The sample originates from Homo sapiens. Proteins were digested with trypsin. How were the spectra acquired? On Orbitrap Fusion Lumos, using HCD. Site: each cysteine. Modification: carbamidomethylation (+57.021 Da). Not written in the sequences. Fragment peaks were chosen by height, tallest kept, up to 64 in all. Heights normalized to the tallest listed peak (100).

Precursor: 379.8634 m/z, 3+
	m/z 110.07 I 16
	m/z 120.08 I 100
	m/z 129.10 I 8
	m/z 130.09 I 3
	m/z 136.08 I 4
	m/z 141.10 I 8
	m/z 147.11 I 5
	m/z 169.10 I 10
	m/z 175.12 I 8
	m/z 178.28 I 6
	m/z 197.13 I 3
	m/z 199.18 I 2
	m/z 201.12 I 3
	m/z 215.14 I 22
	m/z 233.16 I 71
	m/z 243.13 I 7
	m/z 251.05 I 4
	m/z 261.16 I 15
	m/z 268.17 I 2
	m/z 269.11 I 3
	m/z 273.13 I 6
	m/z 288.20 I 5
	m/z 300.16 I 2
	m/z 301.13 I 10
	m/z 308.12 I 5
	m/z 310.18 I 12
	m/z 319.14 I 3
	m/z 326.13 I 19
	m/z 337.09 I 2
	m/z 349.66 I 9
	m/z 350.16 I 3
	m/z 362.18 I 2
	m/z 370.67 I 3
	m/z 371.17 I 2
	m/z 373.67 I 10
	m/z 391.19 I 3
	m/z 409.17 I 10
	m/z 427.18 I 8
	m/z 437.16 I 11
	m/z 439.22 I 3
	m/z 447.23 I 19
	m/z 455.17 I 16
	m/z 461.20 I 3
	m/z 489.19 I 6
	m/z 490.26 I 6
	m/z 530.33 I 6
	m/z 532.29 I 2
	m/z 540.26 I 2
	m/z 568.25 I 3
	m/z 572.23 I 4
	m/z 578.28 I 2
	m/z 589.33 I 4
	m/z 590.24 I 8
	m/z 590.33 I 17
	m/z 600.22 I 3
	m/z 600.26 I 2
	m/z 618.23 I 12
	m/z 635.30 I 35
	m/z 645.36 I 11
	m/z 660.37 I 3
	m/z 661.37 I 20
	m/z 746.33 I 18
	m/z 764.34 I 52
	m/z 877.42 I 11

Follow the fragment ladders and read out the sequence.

With m/z 379.8634 and charge 3+, the precursor has a neutral mass of 1136.568 Da.

Beginning at water plus a proton (19.018), read the y ions from the C-terminus:
y1 147.11: +128.09 = K
y2 310.18: +163.07 = Y
y3 447.23: +137.05 = H
y4 578.28: +131.05 = M
y5 635.30: +57.02 = G
y6 764.34: +129.04 = E
y7 877.42: +113.08 = L/I
Delta (MH+ - last y): 260.16 = a gap consistent with F + L/I

Together the steps give <260.16>LEGMHYK, with each open stretch written as its mass. Each L may be isoleucine.

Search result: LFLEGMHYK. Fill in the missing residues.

260.16: LF, 260.152 by calculation
Calculated mass 1136.569 Da; observed 1136.568 Da.

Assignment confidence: near certain
Annotation: 110.07 [immonium H]; 120.08 [immonium F]; 129.10 [y1-18]; 130.09 [y1-17]; 136.08 [immonium Y]; 147.11 [y1]; 215.14 [internal LE-28]; 233.16 [a2]; 243.13 [internal LE]; 261.16 [b2]; 269.11 [internal MH]; 273.13 [internal HY-28]; 300.16 [internal LEG]; 301.13 [internal HY]; 310.18 [y2]; 326.13 [internal GMH]; 373.67 [y6-18^2+]; 439.22 [y7^2+]; 447.23 [y3]; 455.17 [internal EGMH]; 489.19 [internal GMHY]; 578.28 [y4]; 635.30 [y5]; 746.33 [y6-18]; 764.34 [y6]; 877.42 [y7]